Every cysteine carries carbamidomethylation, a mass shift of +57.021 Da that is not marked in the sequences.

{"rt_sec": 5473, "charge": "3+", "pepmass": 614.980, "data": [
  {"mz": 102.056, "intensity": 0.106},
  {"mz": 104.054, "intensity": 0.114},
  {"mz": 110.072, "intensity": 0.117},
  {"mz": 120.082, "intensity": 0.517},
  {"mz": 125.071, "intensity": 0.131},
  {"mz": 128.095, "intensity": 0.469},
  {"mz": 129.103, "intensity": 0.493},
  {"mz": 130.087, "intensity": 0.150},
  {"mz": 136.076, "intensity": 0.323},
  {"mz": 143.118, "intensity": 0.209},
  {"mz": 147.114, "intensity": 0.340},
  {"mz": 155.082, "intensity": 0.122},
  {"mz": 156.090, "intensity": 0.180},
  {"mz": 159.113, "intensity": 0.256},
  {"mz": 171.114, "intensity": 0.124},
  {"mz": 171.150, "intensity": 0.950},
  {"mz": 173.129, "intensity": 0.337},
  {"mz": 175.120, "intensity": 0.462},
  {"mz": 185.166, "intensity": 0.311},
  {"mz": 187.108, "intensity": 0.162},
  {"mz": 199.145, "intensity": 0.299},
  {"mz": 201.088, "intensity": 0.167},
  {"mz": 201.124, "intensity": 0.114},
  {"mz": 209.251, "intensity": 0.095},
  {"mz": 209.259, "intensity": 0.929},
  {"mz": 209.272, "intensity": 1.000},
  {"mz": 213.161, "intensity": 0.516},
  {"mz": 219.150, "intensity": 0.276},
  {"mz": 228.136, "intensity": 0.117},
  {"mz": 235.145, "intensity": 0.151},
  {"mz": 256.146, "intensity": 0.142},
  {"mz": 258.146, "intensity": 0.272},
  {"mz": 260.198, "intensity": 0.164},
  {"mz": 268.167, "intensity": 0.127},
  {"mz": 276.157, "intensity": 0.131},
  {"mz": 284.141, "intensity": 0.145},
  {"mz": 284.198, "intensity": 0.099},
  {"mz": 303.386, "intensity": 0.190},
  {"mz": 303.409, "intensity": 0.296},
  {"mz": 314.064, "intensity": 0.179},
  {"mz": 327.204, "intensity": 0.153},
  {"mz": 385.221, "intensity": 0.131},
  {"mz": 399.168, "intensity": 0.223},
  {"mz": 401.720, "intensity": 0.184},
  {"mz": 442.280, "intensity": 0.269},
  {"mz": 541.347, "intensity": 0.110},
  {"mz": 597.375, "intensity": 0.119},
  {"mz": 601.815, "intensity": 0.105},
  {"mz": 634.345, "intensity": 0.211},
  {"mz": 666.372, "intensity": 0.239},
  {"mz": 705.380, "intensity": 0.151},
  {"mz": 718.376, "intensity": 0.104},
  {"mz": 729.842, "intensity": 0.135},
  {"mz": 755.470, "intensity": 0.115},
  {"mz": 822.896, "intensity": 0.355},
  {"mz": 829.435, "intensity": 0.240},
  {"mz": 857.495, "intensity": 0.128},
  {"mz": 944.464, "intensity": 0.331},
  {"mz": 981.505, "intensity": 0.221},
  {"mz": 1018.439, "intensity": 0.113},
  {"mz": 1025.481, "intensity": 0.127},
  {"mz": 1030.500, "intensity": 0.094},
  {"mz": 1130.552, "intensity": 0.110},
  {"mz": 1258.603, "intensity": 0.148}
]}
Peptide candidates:
1. VVSVAETQKDESFFEK, probability 0.90
Modified residues: none | Calculated mass: 1841.9047 Da | Intensity explained: 26% | Bonds covered: 5 of 15 | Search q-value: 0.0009 | Precursor neutral mass: 1841.918 Da | Residues the ladder does not order: S3-V4, A5-E6, T7-F14
Peak assignments:
immonium E 102.056
immonium F 120.082
y1-H2O 129.103
y1-NH3 130.087
y1 147.114
a2 171.150
b2 199.145
y2-H2O 258.146
b3-H2O 268.167
y2 276.157
y12²⁺ 729.842
y14²⁺ 822.896
y10 1258.603

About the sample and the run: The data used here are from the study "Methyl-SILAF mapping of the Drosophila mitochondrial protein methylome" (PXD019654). In terms of species, the sample is from Drosophila melanogaster. The proteins had been digested by trypsin. Fragmentation by HCD.